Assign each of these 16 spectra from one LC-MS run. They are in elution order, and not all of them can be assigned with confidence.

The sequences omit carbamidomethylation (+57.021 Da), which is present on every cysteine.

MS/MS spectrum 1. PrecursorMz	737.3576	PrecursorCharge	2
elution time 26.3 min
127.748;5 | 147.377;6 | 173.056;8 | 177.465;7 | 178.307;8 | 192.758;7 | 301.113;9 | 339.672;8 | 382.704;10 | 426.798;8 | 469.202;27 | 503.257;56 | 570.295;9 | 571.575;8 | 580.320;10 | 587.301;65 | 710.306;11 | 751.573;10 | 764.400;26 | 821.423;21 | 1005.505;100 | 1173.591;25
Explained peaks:
570.295 y6
764.400 y8 +PP
382.704 y8(2+)
821.423 y9 +G
1005.505 y11 +PS
503.257 y11(2+)
1173.591 y13 +PA
587.301 y13(2+)
173.056 b2 +GD
301.113 b4 +GA
469.202 b6 +PA
710.306 b9 +PSG
Suggested sequence: GDGAPAPSGPPPPGSGR, very likely, 90%
Modified residues: none | Monoisotopic mass: 1472.7008 Da | From protein: Receptor expression-enhancing protein 1 (REEP1, Q9H902) | Protein positions: 161-177 | Observed mass: 1472.701 Da

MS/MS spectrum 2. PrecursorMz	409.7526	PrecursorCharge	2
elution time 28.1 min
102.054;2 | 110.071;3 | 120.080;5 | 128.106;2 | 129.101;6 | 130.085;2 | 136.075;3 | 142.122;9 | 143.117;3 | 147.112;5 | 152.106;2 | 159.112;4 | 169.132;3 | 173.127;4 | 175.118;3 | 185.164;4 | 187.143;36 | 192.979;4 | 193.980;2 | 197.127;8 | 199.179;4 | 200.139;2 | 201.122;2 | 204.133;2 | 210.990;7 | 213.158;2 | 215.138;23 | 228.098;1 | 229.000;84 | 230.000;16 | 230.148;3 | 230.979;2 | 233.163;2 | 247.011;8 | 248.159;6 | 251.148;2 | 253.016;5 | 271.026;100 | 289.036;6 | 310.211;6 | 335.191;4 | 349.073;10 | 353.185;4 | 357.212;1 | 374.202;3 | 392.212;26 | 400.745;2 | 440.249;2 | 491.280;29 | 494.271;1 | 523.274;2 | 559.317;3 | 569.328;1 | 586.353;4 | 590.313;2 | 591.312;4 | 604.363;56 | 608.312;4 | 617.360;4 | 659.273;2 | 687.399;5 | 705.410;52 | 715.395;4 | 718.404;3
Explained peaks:
147.112 y1 +K
248.159 y2 +T
335.191 y3 +S
392.212 y4 +G
491.280 y5 +V
604.363 y6 +L
705.410 y7 +T
215.138 b2 +IT
129.101 y1-H2O
130.085 y1-NH3
230.148 y2-H2O
374.202 y4-H2O
586.353 y6-H2O
687.399 y7-H2O
197.127 b2-H2O
310.211 b3-H2O
187.143 a2
400.745 precursor-H2O(2+)
185.164 int(LV-CO)
213.158 int(LV)
357.212 int(LVGS)
Suggested sequence: ITLVGSTK, near certain, 99%
Modified residues: none | Monoisotopic mass: 817.4909 Da | From protein: Sodium channel regulatory subunit beta-4 (SCN4B, Q8IWT1) | Protein positions: 101-108 | Observed mass: 817.491 Da

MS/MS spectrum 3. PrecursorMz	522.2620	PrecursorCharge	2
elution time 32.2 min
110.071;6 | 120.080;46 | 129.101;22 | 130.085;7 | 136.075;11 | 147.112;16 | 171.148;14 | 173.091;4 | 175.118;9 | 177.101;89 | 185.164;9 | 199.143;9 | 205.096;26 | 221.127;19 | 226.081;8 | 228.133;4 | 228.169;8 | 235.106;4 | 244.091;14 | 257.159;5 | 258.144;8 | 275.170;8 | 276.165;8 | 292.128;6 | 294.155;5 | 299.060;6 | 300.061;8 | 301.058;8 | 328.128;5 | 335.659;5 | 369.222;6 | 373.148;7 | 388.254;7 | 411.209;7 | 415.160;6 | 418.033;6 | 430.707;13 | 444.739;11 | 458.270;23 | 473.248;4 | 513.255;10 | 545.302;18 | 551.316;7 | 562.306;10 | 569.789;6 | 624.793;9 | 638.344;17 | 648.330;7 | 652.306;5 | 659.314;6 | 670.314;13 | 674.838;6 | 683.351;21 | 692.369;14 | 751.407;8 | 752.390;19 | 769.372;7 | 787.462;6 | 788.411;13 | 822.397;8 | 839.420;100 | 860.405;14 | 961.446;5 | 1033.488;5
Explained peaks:
147.112 y1 +K
275.170 y2 +Q
388.254 y3 +L
551.316 y4 +Y
638.344 y5 +S
752.390 y6 +N
839.420 y7 +S
205.096 b2 +GF
292.128 b3 +S
129.101 y1-H2O
130.085 y1-NH3
257.159 y2-H2O
258.144 y2-NH3
822.397 y7-NH3
411.209 y7-H2O(2+)
177.101 a2
513.255 precursor-H2O(2+)
235.106 int(FS)
120.080 imm F
136.075 imm Y
Suggested sequence: GFSNSYLQK, near certain, 99%
Modified residues: none | Monoisotopic mass: 1042.5084 Da | From protein: cAMP and cAMP-inhibited cGMP 3',5'-cyclic phosphodiesterase 10A (PDE10A, Q9Y233) | Protein positions: 835-843 | Observed mass: 1042.509 Da

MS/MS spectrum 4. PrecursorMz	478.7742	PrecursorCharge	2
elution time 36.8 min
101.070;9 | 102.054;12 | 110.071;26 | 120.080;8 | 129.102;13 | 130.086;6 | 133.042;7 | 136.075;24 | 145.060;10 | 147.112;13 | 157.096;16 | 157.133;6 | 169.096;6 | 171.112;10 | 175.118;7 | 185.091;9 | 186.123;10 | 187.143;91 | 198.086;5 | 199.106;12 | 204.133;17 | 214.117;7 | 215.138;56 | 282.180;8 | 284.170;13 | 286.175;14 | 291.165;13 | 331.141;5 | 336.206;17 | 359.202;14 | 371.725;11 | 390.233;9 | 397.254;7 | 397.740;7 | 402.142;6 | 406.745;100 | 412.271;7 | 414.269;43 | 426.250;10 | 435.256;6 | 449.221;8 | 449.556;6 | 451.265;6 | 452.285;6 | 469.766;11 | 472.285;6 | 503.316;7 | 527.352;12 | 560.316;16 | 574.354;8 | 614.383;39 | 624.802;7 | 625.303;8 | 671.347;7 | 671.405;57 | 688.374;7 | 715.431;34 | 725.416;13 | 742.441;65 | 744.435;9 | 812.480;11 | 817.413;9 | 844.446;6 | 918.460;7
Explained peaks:
147.112 y1 +K
204.133 y2 +G
414.269 y4 +PL
527.352 y5 +L
614.383 y6 +S
715.431 y7 +T
812.480 y8 +P
406.745 y8(2+)
435.256 y9(2+) +G
145.060 b2 +SG
129.102 y1-H2O
130.086 y1-NH3
186.123 y2-H2O
397.740 y8-H2O(2+)
426.250 y9-H2O(2+)
214.117 a3
469.766 precursor-H2O(2+)
Suggested sequence: SGPTSLPLGK, near certain, 99%
Modified residues: none | Monoisotopic mass: 955.5338 Da | From protein: Breast carcinoma-amplified sequence 1 (BCAS1, O75363) | Protein positions: 366-375 | Observed mass: 955.534 Da

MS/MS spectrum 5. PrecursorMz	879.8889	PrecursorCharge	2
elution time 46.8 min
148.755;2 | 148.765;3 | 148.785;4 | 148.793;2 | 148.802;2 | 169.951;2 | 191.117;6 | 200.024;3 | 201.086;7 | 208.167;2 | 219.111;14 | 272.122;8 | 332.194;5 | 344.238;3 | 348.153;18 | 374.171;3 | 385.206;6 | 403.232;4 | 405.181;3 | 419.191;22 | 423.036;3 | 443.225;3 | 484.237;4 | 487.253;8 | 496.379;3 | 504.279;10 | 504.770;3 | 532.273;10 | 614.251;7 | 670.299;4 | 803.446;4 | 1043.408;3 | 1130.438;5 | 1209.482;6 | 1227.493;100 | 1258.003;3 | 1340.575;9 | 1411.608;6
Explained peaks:
484.237 y4
670.299 y6 +GE
1043.408 y9 +DEE
1130.438 y10 +S
1227.493 y11 +P
614.251 y11(2+)
1340.575 y12 +L
1411.608 y13 +A
219.111 b2 +FA
348.153 b3 +E
419.191 b4 +A
532.273 b5 +L
1209.482 y11-H2O
191.117 a2
504.279 a5
201.086 int(AE)
272.122 int(AEA)
385.206 int(AEAL)
Suggested sequence: FAEALPSDEEGESYSK, near certain, 99%
Modified residues: none | Monoisotopic mass: 1757.7632 Da | From protein: Proenkephalin-A (PENK, P01210) | Protein positions: 237-252 | Observed mass: 1757.763 Da

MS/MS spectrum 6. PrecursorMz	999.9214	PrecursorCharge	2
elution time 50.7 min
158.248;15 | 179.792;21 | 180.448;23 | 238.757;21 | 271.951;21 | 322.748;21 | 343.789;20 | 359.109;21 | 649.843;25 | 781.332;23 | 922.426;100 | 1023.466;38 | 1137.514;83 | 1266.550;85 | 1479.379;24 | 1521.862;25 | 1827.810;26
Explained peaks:
922.426 y8
1023.466 y9 +T
1137.514 y10 +N
1266.550 y11 +E
Suggested sequence: TADDGCLENTPDTAEFSR, toss-up, 60%
Observed mass: 1997.828 Da

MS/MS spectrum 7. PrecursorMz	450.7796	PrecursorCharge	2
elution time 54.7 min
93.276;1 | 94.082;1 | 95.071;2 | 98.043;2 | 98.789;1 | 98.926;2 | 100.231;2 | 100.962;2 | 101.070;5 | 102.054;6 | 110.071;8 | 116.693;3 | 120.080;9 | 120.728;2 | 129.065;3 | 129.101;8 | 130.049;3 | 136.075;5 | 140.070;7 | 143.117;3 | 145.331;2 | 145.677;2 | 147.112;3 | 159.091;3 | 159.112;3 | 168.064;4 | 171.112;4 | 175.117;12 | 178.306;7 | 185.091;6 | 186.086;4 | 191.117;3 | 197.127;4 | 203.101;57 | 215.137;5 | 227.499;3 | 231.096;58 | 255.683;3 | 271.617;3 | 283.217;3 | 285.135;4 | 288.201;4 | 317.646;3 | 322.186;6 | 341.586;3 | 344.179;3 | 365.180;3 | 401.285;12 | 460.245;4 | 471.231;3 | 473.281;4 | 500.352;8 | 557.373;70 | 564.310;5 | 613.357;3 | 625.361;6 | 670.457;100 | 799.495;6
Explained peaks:
175.117 y1 +R
288.201 y2 +L
401.285 y3 +L
500.352 y4 +V
557.373 y5 +G
670.457 y6 +I
799.495 y7 +E
231.096 b2 +TE
344.179 b3 +I
613.357 b6 +GVL
203.101 a2
143.117 int(IG-CO)
171.112 int(IG)
102.054 imm E
Suggested sequence: TEIGVLLR, near certain, 99%
Modified residues: none | Monoisotopic mass: 899.5440 Da | From protein: Calcium/calmodulin-dependent protein kinase type IV (CAMK4, Q16566) | Protein positions: 88-95 | Observed mass: 899.545 Da

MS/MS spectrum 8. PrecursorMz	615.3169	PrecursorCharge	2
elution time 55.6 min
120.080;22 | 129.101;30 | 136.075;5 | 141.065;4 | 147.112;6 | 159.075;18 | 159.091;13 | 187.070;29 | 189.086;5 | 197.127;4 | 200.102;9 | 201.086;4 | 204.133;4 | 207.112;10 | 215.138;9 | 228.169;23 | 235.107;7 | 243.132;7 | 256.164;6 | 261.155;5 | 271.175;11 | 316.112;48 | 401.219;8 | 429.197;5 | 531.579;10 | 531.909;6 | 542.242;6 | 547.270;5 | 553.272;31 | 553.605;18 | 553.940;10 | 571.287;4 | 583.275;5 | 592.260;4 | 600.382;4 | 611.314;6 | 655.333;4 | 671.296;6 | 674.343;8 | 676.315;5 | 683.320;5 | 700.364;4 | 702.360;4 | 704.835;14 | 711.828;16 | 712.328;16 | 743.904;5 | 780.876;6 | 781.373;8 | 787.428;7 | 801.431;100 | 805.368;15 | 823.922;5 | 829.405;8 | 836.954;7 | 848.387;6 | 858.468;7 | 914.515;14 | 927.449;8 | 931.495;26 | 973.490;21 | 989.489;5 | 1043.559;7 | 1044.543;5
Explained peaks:
147.112 y1 +K
801.431 y7
401.219 y7(2+)
914.515 y8 +L
1043.559 y9 +E
187.070 b2 +DA
316.112 b3 +E
429.197 b4 +L
129.101 y1-H2O
159.075 a2
542.242 int(PSEEV)
Suggested sequence: DAELPSEEVLK, very likely, 90%
Modified residues: none | Monoisotopic mass: 1228.6187 Da | From protein: Reticulon-3 (RTN3, O95197) | Protein positions: 765-775 | Observed mass: 1228.619 Da

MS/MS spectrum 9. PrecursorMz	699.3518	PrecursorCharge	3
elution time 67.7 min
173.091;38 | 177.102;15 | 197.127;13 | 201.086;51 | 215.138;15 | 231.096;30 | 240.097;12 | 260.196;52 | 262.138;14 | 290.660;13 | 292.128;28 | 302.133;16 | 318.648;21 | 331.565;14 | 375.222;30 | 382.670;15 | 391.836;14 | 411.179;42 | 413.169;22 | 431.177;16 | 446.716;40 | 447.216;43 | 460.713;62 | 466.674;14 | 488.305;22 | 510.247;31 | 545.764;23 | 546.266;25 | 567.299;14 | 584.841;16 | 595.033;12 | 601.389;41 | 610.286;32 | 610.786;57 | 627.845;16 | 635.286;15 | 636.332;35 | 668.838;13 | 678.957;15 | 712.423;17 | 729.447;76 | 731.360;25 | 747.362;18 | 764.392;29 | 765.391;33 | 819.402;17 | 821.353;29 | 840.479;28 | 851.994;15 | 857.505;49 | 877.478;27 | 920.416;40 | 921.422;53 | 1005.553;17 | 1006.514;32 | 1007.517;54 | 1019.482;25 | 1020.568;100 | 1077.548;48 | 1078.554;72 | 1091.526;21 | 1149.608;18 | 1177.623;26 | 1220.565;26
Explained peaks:
262.138 y2 +DK
636.332 y6
764.392 y7 +Q
877.478 y8 +L
1006.514 y9 +E
1077.548 y10 +A
635.286 b5
382.670 b6(2+) +E
821.353 b7 +G
411.179 b7(2+)
920.416 b8 +V
460.713 b8(2+)
1019.482 b9 +V
510.247 b9(2+)
545.764 b10(2+) +A
610.286 b11(2+) +E
747.362 y7-NH3
546.266 b10(2+) M+1
Suggested sequence: DRHPEEGVVAELQGFAVDK, near certain, 99%
Modified residues: none | Monoisotopic mass: 2095.0334 Da | From protein: CKLF-like MARVEL transmembrane domain-containing protein 5 (CMTM5, Q96DZ9) | Protein positions: 9-27 | Observed mass: 2095.034 Da

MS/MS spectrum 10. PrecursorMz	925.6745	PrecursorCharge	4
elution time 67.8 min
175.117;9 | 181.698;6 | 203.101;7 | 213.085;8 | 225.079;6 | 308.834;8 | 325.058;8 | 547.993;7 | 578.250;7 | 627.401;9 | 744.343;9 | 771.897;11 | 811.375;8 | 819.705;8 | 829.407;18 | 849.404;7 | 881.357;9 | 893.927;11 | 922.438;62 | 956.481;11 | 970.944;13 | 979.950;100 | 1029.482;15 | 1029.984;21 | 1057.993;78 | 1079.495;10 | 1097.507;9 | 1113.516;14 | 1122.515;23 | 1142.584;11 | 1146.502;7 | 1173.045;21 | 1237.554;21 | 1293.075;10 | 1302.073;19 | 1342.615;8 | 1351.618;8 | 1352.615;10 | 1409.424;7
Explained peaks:
175.117 y1 +R
956.481 y9
1142.584 y11 +SV
771.897 y15(2+)
829.407 y16(2+) +D
893.927 y17(2+) +E
922.438 y18(2+) +G
979.950 y19(2+) +D
1029.482 y20(2+) +V
1057.993 y21(2+) +G
1122.515 y22(2+) +E
1173.045 y23(2+) +T
1237.554 y24(2+) +E
1302.073 y25(2+) +E
1351.618 y26(2+) +V
1097.507 b12
970.944 y19-H2O(2+)
1113.516 y22-H2O(2+)
1293.075 y25-H2O(2+)
1342.615 y26-H2O(2+)
881.357 b10-H2O
1079.495 b12-H2O
1029.984 y20(2+) M+1
Suggested sequence: SSSSASSFASVVEETEGVDGEDTGLESVSSSGTPHKR, very likely, 90%
Modified residues: none | Monoisotopic mass: 3698.6667 Da | From protein: Rap1 GTPase-activating protein 1 (RAP1GAP, P47736) | Protein positions: 568-604 | Observed mass: 3698.669 Da

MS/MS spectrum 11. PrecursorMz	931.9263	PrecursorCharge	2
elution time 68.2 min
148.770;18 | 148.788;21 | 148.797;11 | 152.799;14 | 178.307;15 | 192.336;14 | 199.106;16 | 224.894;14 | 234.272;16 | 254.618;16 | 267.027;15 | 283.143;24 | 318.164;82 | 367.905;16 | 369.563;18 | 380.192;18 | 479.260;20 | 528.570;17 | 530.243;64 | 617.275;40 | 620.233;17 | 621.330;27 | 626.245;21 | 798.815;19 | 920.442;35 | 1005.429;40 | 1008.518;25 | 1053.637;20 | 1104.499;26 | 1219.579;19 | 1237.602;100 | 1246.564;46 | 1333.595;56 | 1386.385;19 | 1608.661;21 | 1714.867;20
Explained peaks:
318.164 y3 +PTT
530.243 y5 +PD
617.275 y6 +S
1237.602 y13
626.245 b5
1005.429 b9
1104.499 b10 +V
1246.564 b12 +AA
1333.595 b13 +S
1219.579 y13-H2O
283.143 a2
199.106 int(PT)
380.192 int(PPGQ)
479.260 int(PPGQV)
Suggested sequence: YFEADPPGQVAASPDPTT, very likely, 90%
Modified residues: none | Monoisotopic mass: 1861.8370 Da | From protein: 5-hydroxymethyl-dUMP N-hydrolase (DNPH1, O43598) | Protein positions: 157-174 | Observed mass: 1861.838 Da

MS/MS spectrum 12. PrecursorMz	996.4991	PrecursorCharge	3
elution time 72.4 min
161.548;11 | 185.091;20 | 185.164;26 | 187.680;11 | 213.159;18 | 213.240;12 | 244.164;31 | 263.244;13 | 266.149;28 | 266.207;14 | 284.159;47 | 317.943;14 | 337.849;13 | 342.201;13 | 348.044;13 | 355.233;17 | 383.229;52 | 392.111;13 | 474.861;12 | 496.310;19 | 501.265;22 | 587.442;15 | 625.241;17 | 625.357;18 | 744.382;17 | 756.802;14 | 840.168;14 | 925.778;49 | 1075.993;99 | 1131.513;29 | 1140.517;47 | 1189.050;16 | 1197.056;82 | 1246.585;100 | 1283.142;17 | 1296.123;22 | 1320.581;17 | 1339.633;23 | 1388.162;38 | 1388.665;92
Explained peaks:
244.164 y2 +PK
501.265 y5 +GAE
1075.993 y20(2+)
1140.517 y21(2+) +E
1197.056 y22(2+) +I
1246.585 y23(2+) +V
1296.123 y24(2+) +V
1339.633 y25(2+) +S
1388.162 y26(2+) +P
925.778 y26(3+)
213.159 b2 +VI
496.310 b5 +PSV
1131.513 y21-H2O(2+)
185.164 a2
185.091 int(PS)
266.149 int(PSV-H2O)
284.159 int(PSV)
342.201 int(VIE)
383.229 int(PSVV)
625.357 int(PSVVIE)
1388.665 y26(2+) M+1
Suggested sequence: VIPSVVIEPASNHEEEGENEITIGAEPK, very likely, 90%
Modified residues: none | Monoisotopic mass: 2986.4771 Da | From protein: Amphiphysin (AMPH, P49418) | Protein positions: 539-566 | Observed mass: 2986.475 Da

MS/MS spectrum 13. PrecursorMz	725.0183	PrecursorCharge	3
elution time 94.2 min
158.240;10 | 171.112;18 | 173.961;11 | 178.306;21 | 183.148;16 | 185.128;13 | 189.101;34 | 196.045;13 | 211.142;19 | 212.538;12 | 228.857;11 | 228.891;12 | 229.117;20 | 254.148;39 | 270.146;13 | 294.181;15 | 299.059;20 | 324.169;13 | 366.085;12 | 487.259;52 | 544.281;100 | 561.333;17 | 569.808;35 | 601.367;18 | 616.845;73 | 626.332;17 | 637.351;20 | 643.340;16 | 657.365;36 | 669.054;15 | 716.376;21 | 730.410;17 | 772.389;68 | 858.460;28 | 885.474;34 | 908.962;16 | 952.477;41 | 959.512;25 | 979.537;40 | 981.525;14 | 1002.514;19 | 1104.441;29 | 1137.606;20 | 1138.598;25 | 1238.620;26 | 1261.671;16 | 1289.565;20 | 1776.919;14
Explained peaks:
487.259 y4
544.281 y5 +G
657.365 y6 +L
772.389 y7 +D
885.474 y8 +L
1104.441 b10
Suggested sequence: AGSEVEWTEDLALDLGPQSR, very likely, 90%
Modified residues: none | Monoisotopic mass: 2172.0335 Da | From protein: Phospholipid transfer protein C2CD2L (C2CD2L, O14523) | Protein positions: 328-347 | Observed mass: 2172.033 Da
Probable second peptide in the scan: GLVSSDELAKDVTGAEALLER, charge 3, m/z 725.05; its peaks: b2 171.112, y5 601.367, y6 730.410, y8 858.460, y9 959.512

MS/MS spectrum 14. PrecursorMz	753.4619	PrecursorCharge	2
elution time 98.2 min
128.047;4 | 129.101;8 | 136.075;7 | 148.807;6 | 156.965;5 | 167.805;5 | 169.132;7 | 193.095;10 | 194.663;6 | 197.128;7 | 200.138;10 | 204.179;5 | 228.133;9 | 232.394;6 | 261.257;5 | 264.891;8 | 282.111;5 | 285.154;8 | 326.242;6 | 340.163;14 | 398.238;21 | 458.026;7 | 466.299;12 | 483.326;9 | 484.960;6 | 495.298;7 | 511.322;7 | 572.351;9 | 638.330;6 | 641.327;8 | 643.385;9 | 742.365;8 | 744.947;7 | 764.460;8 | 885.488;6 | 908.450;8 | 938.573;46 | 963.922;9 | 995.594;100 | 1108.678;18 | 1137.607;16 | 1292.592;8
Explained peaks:
572.351 y6
643.385 y7 +A
938.573 y10 +PVV
995.594 y11 +G
1108.678 y12 +I
398.238 b4
511.322 b5 +I
764.460 b8 +GPV
483.326 a5
744.947 precursor-NH3(2+)
169.132 int(PV-CO)
197.128 int(PV)
200.138 int(LN-CO)
228.133 int(LN)
285.154 int(GLN)
Suggested sequence: IGLNIGPVVAGVIGAR, very likely, 90%
Modified residues: none | Monoisotopic mass: 1504.9089 Da | From protein: Adenylate cyclase type 5 (ADCY5, O95622) | Protein positions: 1177-1192 | Observed mass: 1504.909 Da

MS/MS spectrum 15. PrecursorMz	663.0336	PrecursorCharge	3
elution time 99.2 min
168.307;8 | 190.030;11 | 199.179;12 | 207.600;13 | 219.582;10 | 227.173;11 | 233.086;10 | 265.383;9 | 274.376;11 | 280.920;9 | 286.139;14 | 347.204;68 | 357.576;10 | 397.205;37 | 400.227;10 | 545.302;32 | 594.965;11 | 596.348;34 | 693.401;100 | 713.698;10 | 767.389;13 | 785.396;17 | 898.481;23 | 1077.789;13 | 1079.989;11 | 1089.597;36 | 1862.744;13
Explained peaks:
400.227 y3 +PQR
596.348 y5 +PV
693.401 y6 +P
347.204 y6(2+)
1089.597 y10
545.302 y10(2+)
286.139 b3 +ADV
785.396 b8
898.481 b9 +I
767.389 b8-H2O
199.179 int(LI-CO)
227.173 int(LI)
397.205 int(PGLE)
Suggested sequence: ADVAVESLIPGLEPPVPQR, very likely, 90%
Modified residues: none | Monoisotopic mass: 1986.0786 Da | From protein: AP2-associated protein kinase 1 (AAK1, Q2M2I8) | Protein positions: 825-843 | Observed mass: 1986.079 Da

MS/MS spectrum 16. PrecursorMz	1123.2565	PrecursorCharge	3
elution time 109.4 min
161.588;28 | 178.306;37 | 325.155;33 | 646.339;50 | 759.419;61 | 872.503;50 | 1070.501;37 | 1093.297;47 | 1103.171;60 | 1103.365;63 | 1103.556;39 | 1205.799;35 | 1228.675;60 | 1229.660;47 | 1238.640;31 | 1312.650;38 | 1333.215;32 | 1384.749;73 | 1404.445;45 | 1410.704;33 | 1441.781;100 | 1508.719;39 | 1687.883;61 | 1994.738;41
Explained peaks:
646.339 y5
759.419 y6 +L
872.503 y7 +I
1228.675 y10 +ENL
1384.749 y12 +GV
1441.781 y13 +G
1070.501 b9
1410.704 b12 +IQV
Suggested sequence: IFHLQAACEIQVSALSSAGGVENLILLEQEK, very likely, 90%
Modified residues: only the fixed ones | Monoisotopic mass: 3366.7493 Da | From protein: Beta-adducin (ADD2, P35612) | Protein positions: 306-336 | Observed mass: 3366.748 Da

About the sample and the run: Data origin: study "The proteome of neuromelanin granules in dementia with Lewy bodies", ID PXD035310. The origin of the sample is Homo sapiens. Peptides were produced with trypsin as the protease. The fragmentation method was HCD, and the measurements were made on Orbitrap Fusion Lumos.